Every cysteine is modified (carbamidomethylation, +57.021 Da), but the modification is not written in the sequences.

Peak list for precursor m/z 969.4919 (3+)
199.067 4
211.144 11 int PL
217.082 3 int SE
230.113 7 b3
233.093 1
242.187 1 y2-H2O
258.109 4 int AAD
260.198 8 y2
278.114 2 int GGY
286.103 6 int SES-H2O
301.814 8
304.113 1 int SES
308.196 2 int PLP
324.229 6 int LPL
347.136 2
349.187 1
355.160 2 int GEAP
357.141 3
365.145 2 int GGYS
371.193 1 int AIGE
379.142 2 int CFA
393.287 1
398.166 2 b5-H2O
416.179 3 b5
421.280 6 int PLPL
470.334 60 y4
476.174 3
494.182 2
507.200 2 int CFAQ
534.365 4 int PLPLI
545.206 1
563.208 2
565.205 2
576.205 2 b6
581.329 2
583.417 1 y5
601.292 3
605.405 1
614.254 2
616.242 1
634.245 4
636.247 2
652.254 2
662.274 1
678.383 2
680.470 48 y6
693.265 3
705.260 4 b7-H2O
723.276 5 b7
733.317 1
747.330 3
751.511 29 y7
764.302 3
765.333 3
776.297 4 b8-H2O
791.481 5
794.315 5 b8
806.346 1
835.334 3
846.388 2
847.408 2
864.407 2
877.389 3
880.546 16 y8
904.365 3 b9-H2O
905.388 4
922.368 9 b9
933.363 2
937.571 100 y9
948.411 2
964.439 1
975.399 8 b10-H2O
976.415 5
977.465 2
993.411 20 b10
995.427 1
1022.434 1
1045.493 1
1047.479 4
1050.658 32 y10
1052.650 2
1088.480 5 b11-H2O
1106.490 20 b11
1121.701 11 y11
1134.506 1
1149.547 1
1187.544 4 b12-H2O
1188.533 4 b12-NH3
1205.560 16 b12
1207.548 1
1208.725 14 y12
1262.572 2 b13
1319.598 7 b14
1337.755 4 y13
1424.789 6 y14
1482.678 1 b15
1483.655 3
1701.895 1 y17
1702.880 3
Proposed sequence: SAAADCFAQALVGGYSESAIGEAPLPLIK [99%]
Chemical formula: C129H204N32O42S; Monoisotopic mass: 2905.4532 Da; Error: +0.2 ppm; Intensity explained: 82%; Backbone bonds with an ion: 23 of 28; Taxon: Sordaria macrospora; Measured neutral mass: 2905.454 Da; Residues whose order the peaks leave open: S1-A3, A4-D5, P26-L27, I28-K29

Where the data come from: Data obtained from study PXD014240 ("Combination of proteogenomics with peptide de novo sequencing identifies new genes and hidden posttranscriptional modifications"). Sample: Sordaria macrospora. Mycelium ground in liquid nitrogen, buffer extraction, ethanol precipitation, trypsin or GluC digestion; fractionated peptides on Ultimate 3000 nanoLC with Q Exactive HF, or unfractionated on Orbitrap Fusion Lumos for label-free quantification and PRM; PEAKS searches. The sample: strain: R19027 (wild type); genotype: wild type; genome: PRJNA391581; material: mycelium; time: 7 days; medium: BMM liquid medium; method: trypsin digestion, pH 8. Proteolysis: trypsin.